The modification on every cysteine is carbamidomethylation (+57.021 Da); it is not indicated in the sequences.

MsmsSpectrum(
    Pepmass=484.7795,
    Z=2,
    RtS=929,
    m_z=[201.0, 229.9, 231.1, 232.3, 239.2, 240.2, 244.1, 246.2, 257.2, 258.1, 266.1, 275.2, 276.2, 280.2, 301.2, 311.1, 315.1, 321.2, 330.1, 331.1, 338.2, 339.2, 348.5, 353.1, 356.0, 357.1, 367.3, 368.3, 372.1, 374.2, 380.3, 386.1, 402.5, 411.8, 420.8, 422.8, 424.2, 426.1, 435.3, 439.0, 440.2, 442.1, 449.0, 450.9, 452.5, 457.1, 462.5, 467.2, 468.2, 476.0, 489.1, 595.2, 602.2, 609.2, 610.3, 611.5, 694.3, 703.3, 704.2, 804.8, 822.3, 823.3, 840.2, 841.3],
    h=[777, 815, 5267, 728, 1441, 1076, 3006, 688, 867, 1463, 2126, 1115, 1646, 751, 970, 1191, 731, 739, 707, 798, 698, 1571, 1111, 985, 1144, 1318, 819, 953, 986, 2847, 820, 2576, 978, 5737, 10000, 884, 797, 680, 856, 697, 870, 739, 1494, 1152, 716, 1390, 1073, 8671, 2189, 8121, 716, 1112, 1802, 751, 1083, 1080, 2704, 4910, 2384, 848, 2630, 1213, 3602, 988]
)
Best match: KHTIDVQK (very strong)
Modifications: none | Monoisotopic mass: 967.5451 Da | Bonds covered: 7 of 7 | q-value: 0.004 | From protein: Uncharacterized protein YjcS (yjcS, O31641) | Observed mass: 967.544 Da
Assignments:
b2 266.1
y2 275.2
a3 339.2
b3 367.3
y3 374.2
b7 2+ or y7-H2O 2+ 411.8
y7 2+ 420.8
p-H2O 2+ 476.0
y4 489.1
b5 595.2
y5 602.2
b6 694.3
y6 703.3
y6 13C 704.2
b7 822.3
b7 13C 823.3
y7 840.2
y7 13C 841.3

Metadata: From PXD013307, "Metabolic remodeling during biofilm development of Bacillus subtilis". Biological source: Bacillus subtilis subsp. subtilis NCIB 3610 = ATCC 6051 = DSM 10. Conditions of this sample: strain: NCIB 3610; material: pellicle biofilm cells; time: 32 h. Proteolysis: trypsin. MS/MS fragmentation: HCD. Fragment masses are of low resolution, good to about 0.5 m/z.